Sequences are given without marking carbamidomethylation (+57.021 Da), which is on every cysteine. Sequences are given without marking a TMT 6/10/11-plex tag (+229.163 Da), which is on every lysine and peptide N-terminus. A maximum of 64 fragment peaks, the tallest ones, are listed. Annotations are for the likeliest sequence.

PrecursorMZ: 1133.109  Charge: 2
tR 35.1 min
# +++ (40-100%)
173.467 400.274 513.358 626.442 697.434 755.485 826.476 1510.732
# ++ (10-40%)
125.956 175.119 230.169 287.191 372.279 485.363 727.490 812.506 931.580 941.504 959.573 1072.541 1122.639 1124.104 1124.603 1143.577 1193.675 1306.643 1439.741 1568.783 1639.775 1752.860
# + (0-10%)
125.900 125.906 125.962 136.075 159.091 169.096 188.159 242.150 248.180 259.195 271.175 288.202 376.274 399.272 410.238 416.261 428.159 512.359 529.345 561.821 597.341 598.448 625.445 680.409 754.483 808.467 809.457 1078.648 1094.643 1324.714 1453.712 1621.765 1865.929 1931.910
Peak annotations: {"y1 +R": 175.119, "y2 +I": 288.202, "y3 +Q": 416.261, "y4 +L": 529.345, "y6 +PA": 697.434, "y7 +E": 826.476, "y8 +D": 941.504, "y9 +M": 1072.541, "y10 +A": 1143.577, "y11 +Y": 1306.643, "y12 +F": 1453.712, "y13 +G": 1510.732, "y14 +E": 1639.775, "y15 +L": 1752.860, "y16 +I": 1865.929, "b1 +G": 287.191, "b2 +L": 400.274, "b3 +I": 513.358, "b4 +L": 626.442, "b5 +E": 755.485, "b6 +G": 812.506, "b7 +F": 959.573, "b8 +Y": 1122.639, "b9 +A": 1193.675, "b10 +M": 1324.714, "b11 +D": 1439.741, "b12 +E": 1568.783, "y2-NH3": 271.175, "y6-NH3": 680.409, "y7-H2O": 808.467, "y7-NH3": 809.457, "y14-H2O": 1621.765, "a1": 259.195, "a2": 372.279, "a3": 485.363, "a4": 598.448, "a5": 727.490, "a7": 931.580, "a8": 1094.643, "prec-H2O++": 1124.104, "prec-NH3++": 1124.603, "PA internal": 169.096, "LQ internal": 242.150, "PALQ internal": 410.238, "Imm-Y": 136.075, "cleaved tag": 230.169}
Call: GLILEGFYAMDEPALQIR
Chance of being right: 0.99
Also possible: nothing close
Explained intensity: 89% | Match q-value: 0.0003 | Protein: Vacuolar ATP synthase subunit e-like protein (CTHT_0012830, G0S198) | Location: 122-139 | Precursor neutral mass: 2264.203 Da | Stretches of unproven order: P13-A14

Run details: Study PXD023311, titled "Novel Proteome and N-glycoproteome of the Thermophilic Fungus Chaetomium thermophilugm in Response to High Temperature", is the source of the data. Organism(s): Thermochaetoides thermophila. Experimental condition: strain: CGMCC 3.17990; material: mycelium; medium: CCM medium; time: 3 days growth; temperature: 30, 50 and 55 °C mixed in one TMT set; fraction: 7. Proteins were digested with trypsin. Data were collected with HCD fragmentation on Q Exactive Plus.